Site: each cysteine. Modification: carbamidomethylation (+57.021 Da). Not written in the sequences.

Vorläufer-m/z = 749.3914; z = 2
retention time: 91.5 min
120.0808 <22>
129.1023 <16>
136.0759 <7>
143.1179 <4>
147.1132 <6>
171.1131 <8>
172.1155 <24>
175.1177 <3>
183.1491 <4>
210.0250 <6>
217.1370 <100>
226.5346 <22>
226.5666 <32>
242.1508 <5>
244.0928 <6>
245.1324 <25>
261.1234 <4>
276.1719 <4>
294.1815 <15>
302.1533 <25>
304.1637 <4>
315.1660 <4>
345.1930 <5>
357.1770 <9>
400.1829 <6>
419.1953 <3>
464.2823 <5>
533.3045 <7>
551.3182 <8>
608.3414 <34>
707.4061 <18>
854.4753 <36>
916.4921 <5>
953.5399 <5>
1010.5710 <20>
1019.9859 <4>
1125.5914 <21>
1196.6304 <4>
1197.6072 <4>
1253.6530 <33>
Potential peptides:
#1 MLGADGVFVGSGIFK [firm, 99%]
Monoisotopic mass: 1496.7697 Da; Species: Fervidobacterium changbaicum; Residues the ladder does not order: M1-L2, G12-I13
Peaks accounted for:
m/z 120.0808: imm(F)
m/z 129.1023: y1-H2O+
m/z 143.1179: internal LG-CO
m/z 147.1132: y1+
m/z 171.1131: internal LG
m/z 217.1370: a2+
m/z 242.1508: internal LGA
m/z 244.0928: internal GAD
m/z 245.1324: b2+
m/z 276.1719: y2-H2O+
m/z 294.1815: y2+
m/z 302.1533: b3+
m/z 304.1637: internal GVF
m/z 315.1660: internal GSGI
m/z 357.1770: internal LGAD
m/z 419.1953: internal DGVF
m/z 464.2823: y4+
m/z 533.3045: y5-H2O+
m/z 551.3182: y5+
m/z 608.3414: y6+
m/z 707.4061: y7+
m/z 854.4753: y8+
m/z 953.5399: y9+
m/z 1010.5710: y10+
m/z 1125.5914: y11+
m/z 1196.6304: y12+
m/z 1253.6530: y13+

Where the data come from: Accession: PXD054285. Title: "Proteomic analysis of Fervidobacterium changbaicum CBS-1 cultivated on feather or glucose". The sample under study is from Fervidobacterium changbaicum. Sample details: strain: CBS-1; genome: CP026721. The proteins underwent trypsin digestion. Instrument: Orbitrap Exploris 480.